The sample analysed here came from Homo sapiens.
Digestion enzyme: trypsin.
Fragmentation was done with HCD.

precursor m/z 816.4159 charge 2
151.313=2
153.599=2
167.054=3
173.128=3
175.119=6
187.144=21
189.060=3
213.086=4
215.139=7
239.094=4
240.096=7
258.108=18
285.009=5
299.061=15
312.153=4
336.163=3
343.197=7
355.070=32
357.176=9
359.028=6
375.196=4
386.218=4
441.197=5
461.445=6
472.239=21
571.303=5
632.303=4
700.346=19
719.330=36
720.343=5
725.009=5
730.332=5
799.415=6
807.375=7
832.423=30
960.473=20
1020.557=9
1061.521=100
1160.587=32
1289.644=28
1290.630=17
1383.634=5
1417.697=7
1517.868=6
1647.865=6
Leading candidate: TLQEVTQLSQEAQ[Deamidated]R, 90%; or TLQEVTQLSQ[Deamidated]EAQR, 5%
Same sequence; the site is what is uncertain.
Formula: C67H114N20O27
Calculated mass: 1630.8162 Da
Precursor error: +0.6 ppm
Share of listed intensity explained: 63%
Cleavages seen: 10 of 13
Protein: Trifunctional enzyme subunit alpha, mitochondrial (HADHA, P40939)
Assigned peaks (top candidate):
151.313=2 [unassigned]
153.599=2 [unassigned]
167.054=3 [unassigned]
173.128=3 [unassigned]
175.119=6 [y1]
187.144=21 [a2]
189.060=3 [unassigned]
213.086=4 [unassigned]
215.139=7 [b2]
239.094=4 [unassigned]
240.096=7 [internal QE-H2O]
258.108=18 [internal QE]
285.009=5 [unassigned]
299.061=15 [unassigned]
312.153=4 [unassigned]
336.163=3 [unassigned]
343.197=7 [b3]
355.070=32 [unassigned]
357.176=9 [internal QEV]
359.028=6 [unassigned]
375.196=4 [y3]
386.218=4 [unassigned]
441.197=5 [unassigned]
461.445=6 [unassigned]
472.239=21 [b4]
571.303=5 [b5]
632.303=4 [y5]
700.346=19 [y12-H2O^2+]
719.330=36 [y6]
720.343=5 [unassigned]
725.009=5 [unassigned]
730.332=5 [unassigned]
799.415=6 [unassigned]
807.375=7 [unassigned]
832.423=30 [y7]
960.473=20 [y8]
1020.557=9 [unassigned]
1061.521=100 [y9]
1160.587=32 [y10]
1289.644=28 [unassigned]
1290.630=17 [unassigned]
1383.634=5 [unassigned]
1417.697=7 [y12]
1517.868=6 [unassigned]
1647.865=6 [unassigned]